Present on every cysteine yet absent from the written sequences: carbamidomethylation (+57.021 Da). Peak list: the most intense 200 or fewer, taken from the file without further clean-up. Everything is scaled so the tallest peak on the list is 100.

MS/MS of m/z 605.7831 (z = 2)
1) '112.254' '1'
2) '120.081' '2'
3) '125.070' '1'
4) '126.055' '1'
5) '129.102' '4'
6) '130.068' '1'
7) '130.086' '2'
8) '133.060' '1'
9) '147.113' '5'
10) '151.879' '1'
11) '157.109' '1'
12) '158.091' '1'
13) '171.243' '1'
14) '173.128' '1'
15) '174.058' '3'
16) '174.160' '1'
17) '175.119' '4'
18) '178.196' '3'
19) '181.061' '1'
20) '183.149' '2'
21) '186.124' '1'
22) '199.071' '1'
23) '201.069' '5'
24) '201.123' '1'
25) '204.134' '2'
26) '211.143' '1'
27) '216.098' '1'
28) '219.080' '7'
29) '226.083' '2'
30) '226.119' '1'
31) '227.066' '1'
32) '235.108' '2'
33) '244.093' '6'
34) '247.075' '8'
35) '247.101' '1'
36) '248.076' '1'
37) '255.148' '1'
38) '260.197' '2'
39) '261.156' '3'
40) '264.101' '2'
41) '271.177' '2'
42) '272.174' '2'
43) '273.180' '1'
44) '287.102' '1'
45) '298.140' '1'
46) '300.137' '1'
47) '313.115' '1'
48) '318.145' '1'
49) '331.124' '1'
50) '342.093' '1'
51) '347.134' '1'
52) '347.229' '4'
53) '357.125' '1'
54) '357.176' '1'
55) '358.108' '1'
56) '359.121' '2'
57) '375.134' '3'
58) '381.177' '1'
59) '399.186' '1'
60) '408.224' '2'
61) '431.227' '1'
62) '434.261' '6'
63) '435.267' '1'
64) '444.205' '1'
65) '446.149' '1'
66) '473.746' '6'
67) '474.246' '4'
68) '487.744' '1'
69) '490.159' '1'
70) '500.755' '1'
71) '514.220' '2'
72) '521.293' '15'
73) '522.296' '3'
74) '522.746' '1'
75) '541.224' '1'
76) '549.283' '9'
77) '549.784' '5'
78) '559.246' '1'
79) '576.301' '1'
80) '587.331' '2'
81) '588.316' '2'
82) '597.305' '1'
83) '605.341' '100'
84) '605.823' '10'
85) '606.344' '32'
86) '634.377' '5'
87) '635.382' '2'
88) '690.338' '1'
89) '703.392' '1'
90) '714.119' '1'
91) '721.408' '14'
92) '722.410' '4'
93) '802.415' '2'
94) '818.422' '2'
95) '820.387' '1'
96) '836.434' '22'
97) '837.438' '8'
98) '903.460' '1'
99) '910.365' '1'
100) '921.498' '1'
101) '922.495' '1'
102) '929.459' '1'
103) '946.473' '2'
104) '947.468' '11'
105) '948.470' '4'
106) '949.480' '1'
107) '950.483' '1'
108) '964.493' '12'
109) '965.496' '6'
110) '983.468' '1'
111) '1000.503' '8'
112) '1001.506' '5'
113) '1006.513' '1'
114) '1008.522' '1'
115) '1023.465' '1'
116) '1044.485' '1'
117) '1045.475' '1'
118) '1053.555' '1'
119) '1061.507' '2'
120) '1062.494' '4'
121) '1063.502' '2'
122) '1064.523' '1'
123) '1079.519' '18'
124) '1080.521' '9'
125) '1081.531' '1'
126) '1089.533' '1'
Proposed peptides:
#1 MDQDSLSSSLK	0.99
Molecular formula: C48H83N13O21S | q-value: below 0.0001 | Organism: Homo sapiens | Residues the ladder does not order: none
Fragment annotation: 129.102 (y1-18) | 130.086 (y1-17) | 147.113 (y1) | 173.128 (int(SL-28)) | 201.123 (int(SL)) | 216.098 (int(DQ-28)) | 219.080 (a2) | 244.093 (int(DQ)) | 247.075 (b2) | 248.076 (b2 isotope) | 260.197 (y2) | 313.115 (int(QDS-18)) | 331.124 (int(QDS)) | 347.134 (a3) | 347.229 (y3) | 357.125 (b3-18) | 358.108 (b3-17) | 359.121 (int(DQD)) | 375.134 (b3) | 434.261 (y4) | 435.267 (y4 isotope) | 446.149 (int(DQDS)) | 473.746 (y9-18^2+) | 474.246 (y9-18^2+ isotope) | 490.159 (b4) | 521.293 (y5) | 522.296 (y5 isotope) | 634.377 (y6) | 635.382 (y6 isotope) | 703.392 (y7-18) | 721.408 (y7) | 722.410 (y7 isotope) | 818.422 (y8-18) | 836.434 (y8) | 837.438 (y8 isotope) | 947.468 (y9-17) | 948.470 (y9-17 isotope) | 949.480 (y9-17 2nd isotope) | 950.483 (y9-17 3rd isotope) | 964.493 (y9) | 965.496 (y9 isotope) | 1061.507 (y10-18) | 1062.494 (y10-17) | 1063.502 (y10-17 isotope) | 1079.519 (y10) | 1080.521 (y10 isotope) | 1081.531 (y10 2nd isotope)

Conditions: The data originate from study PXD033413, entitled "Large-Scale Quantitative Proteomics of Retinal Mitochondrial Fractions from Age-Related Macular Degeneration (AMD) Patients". Organism: Homo sapiens. Sample details: material: retinal pigment epithelium, organelle-enriched fraction; clinical group: early AMD (Minnesota Grading System stage 2). Digestion was done with trypsin. The instrument was Orbitrap Fusion Lumos.